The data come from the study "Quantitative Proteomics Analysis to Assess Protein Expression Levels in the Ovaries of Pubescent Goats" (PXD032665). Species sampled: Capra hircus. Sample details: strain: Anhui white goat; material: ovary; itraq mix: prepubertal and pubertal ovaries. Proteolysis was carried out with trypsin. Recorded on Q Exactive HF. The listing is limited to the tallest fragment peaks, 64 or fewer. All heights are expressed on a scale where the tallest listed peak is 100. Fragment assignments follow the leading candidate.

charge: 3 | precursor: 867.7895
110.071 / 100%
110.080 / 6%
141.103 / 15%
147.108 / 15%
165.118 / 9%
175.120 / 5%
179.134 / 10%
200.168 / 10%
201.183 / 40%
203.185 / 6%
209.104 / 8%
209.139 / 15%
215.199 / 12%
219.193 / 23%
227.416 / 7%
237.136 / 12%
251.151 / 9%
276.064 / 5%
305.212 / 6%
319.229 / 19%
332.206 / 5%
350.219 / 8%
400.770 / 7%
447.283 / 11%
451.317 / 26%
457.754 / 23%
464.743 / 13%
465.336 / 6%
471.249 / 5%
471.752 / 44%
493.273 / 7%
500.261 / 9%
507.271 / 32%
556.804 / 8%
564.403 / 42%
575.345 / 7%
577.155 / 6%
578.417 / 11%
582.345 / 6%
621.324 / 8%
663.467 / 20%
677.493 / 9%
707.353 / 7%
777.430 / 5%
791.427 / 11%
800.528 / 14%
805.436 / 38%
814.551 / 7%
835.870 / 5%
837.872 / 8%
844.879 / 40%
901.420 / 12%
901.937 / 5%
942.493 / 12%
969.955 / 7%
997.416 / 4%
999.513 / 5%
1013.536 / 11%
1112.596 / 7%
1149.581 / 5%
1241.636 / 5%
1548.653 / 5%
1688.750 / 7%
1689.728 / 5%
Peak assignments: -
What it could be: no confident match